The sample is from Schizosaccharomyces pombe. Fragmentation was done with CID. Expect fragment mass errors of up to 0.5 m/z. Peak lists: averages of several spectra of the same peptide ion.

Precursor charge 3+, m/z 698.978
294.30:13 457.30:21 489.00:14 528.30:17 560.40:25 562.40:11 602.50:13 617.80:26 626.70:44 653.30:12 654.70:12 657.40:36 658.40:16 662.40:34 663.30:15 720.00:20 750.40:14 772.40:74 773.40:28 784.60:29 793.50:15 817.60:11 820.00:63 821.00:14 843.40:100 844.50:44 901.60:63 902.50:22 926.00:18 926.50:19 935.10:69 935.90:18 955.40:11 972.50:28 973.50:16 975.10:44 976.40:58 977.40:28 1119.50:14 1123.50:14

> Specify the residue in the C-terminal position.
K, lysine.

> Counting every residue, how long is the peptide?
Number of residues: 17.

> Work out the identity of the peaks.
y_2 294.30
y_3 457.30
b_8²⁺ 489.00
y_4 528.30
y_9²⁺ 560.40
b_9²⁺ 562.40
b_10-H2O²⁺ 617.80
b_10²⁺ 626.70
b_11-H2O²⁺ or y_11-H2O²⁺ 653.30
y_5 or b_5 657.40
y_11²⁺ or b_11²⁺ 662.40
y_12²⁺ or b_12²⁺ 720.00
y_6 or b_6 772.40
b_13²⁺ or y_13-H2O²⁺ 784.60
y_13²⁺ 793.50
b_14²⁺ 820.00
y_7 843.40
y_7+i 844.50
b_15²⁺ 901.60
y_15-H2O²⁺ 926.00
y_15²⁺ 935.10
y_8-NH3 955.40
y_8 972.50
y_8+i 973.50
b_16²⁺ 975.10
b_8 976.40
b_8+i 977.40
y_9 1119.50
b_9 1123.50

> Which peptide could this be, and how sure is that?
LLPWM(ox)DGM(ox)FEADEAYFK
Confidence: 99%

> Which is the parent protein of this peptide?
Fructose-bisphosphate aldolase (fba1, P36580), residues 114 to 130.

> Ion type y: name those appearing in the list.
y2, y3, y4, y7, y8, y9, y13 and y15.